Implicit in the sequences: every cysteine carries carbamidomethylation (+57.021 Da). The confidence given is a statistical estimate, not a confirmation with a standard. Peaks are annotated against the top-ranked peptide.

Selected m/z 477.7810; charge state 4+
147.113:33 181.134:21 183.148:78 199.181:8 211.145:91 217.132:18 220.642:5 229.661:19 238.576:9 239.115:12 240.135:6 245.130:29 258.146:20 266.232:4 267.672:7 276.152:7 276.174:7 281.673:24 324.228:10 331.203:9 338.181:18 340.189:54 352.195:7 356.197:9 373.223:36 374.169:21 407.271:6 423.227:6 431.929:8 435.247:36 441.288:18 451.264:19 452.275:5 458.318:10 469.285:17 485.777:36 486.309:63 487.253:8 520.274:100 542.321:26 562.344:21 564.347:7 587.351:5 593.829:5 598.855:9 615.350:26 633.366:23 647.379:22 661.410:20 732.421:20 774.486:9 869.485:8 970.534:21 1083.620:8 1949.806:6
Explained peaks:
147.113: y1 +K
276.152: y2 +E
423.227: y3 +F
520.274: y4 +P
633.366: y5 +L
732.421: y6 +V
869.485: y7 +H
435.247: y7^2+
970.534: y8 +T
485.777: y8^2+
1083.620: y9 +I
542.321: y9^2+
598.855: y10^2+ +L
647.379: y11^2+ +P
431.929: y11^3+
276.174: b2 +KF
373.223: b3 +P
486.309: b4 +L
615.350: b5 +E
258.146: y2-H2O
356.197: b3-NH3
469.285: b4-NH3
587.351: a5
183.148: int PL-CO
211.145: int PL
217.132: int FP-CO
239.115: int TH
245.130: int FP
324.228: int PLI
338.181: int THV
340.189: int PLE
352.195: int ITH
374.169: int PFE
451.264: int ITHV
487.253: int FPLE
Shortlist: {"KFPLEPLITHVLPFEK": "99%"}
Precursor error: +1.5 ppm | Intensity explained: 81% | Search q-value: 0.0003 | Precursor neutral mass: 1907.095 Da | Residues the ladder does not order: K1-F2

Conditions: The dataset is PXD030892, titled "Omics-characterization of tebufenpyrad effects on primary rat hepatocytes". Sample species: Rattus norvegicus. Cells lysed in IP lysis buffer; media proteins acetone-precipitated; urea denaturation, TCEP reduction, iodoacetamide alkylation, trypsin digestion, C18 tip desalting; LC-MS/MS on Q Exactive. Sample details: treatment: vehicle (DMSO); dose: 0 µM (1% DMSO); time: 24 h. Enzymatic digestion was performed using trypsin. Measurements were performed with Q Exactive as the instrument.